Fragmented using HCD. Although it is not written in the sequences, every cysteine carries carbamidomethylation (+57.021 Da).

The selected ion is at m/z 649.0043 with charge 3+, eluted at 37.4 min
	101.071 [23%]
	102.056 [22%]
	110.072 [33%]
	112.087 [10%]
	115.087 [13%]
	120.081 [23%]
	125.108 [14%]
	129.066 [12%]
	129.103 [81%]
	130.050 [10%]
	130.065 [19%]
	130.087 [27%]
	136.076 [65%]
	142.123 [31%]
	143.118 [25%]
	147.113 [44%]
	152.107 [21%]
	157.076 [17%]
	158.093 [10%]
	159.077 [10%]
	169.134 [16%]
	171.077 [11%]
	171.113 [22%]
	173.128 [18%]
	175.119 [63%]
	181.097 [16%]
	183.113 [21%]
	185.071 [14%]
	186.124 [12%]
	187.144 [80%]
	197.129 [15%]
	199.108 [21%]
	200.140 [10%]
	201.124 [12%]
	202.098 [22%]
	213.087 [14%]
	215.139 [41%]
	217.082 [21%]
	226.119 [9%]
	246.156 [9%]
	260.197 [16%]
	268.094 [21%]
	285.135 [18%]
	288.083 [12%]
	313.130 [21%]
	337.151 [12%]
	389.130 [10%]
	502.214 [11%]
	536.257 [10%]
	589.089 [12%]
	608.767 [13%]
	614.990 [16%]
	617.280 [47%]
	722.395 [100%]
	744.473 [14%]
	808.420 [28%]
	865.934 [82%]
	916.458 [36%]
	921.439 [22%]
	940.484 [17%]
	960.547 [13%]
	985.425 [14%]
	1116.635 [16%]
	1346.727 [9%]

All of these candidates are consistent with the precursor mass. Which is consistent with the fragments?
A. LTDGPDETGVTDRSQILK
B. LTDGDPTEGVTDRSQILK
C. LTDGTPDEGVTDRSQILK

Choice B (LTDGDPTEGVTDRSQILK).

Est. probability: 0.99
Peak identities: immonium Q = 101.071, immonium E = 102.056, immonium R-NH3 = 112.087, y1-H2O = 129.103, y1-NH3 = 130.087, y1 = 147.113, y3^2 = 187.144, b2-H2O = 197.129, b2 = 215.139, y2 = 260.197, int(DGD) = 288.083, int(TDGD) = 389.130, b5 = 502.214, y13^2 = 722.395, y6 = 744.473, y15^2 = 808.420, y16^2 = 865.934, y17^2 = 916.458, y8 = 960.547, y10 = 1116.635, y12 = 1346.727